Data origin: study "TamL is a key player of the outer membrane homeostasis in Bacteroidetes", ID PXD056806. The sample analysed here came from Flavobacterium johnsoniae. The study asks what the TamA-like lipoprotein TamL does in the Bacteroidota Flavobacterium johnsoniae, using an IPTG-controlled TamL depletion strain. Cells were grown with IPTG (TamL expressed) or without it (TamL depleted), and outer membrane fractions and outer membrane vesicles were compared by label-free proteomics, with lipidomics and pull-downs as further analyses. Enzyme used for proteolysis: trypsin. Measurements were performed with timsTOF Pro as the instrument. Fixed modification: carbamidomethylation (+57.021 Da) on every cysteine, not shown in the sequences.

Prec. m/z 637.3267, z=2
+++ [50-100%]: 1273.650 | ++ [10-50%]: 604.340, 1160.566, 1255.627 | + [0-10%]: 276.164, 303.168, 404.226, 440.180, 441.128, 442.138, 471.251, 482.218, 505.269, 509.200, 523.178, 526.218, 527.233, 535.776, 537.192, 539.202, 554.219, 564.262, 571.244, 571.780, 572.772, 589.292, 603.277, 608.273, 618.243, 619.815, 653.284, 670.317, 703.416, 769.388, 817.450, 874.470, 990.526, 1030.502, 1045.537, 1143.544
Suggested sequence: IN[Deamidated]GNGNVVTQTR - firm, 99%
Elemental formula: C51H88N18O20; Calculated mass: 1272.6422 Da; Mass error: -2.7 ppm; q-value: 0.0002; Source protein: Putative auto-transporter adhesin, head GIN domain (SAMN05444388_115106, A0A1M5V383); Precursor neutral mass: 1272.639 Da; Order not shown by the fragments: G3-N4, T11-R12
Fragment annotation: 1273.650 precursor, 604.340 y5, 1160.566 y11, 505.269 y4, 1045.537 y10, 703.416 y6, 769.388 b8, 817.450 y7, 571.244 b6, 404.226 y3, 1143.544 y11-NH3, 670.317 b7, 653.284 b7-NH3, 440.180 b5-NH3, 874.470 y8, 276.164 y2, 554.219 b6-NH3, 571.780 y11-H2O^2